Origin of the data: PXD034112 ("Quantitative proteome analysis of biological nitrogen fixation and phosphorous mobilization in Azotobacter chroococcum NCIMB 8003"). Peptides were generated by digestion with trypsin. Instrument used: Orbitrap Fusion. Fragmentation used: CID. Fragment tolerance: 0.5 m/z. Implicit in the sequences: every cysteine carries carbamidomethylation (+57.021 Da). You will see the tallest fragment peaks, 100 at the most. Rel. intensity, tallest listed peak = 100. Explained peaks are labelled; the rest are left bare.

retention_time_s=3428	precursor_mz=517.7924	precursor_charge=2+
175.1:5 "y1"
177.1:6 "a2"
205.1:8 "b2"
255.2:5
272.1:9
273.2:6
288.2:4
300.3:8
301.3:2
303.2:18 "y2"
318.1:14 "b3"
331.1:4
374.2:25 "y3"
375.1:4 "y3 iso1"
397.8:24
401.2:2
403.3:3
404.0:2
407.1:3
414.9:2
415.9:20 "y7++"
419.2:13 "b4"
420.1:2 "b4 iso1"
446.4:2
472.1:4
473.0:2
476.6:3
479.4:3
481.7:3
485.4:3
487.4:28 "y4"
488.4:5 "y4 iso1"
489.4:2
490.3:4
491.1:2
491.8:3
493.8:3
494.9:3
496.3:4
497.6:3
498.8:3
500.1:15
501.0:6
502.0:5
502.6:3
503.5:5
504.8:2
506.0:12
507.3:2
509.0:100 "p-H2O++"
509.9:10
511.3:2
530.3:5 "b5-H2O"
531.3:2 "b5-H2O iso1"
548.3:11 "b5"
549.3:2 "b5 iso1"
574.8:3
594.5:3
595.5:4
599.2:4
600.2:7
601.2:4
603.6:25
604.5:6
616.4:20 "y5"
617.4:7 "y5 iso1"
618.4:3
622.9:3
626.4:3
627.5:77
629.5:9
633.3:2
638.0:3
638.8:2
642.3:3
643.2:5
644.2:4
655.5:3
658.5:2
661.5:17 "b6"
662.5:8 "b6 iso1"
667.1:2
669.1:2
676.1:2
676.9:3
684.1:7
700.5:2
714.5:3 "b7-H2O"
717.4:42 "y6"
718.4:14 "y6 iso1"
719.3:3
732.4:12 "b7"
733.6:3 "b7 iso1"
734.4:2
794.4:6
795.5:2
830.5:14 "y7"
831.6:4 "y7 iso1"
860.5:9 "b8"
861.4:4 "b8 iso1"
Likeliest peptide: GFLTELAQR (0.99)
Mods: none
Mass error: +14.1 ppm
Explained intensity: 52%
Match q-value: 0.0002
Stretches of unproven order: G1-F2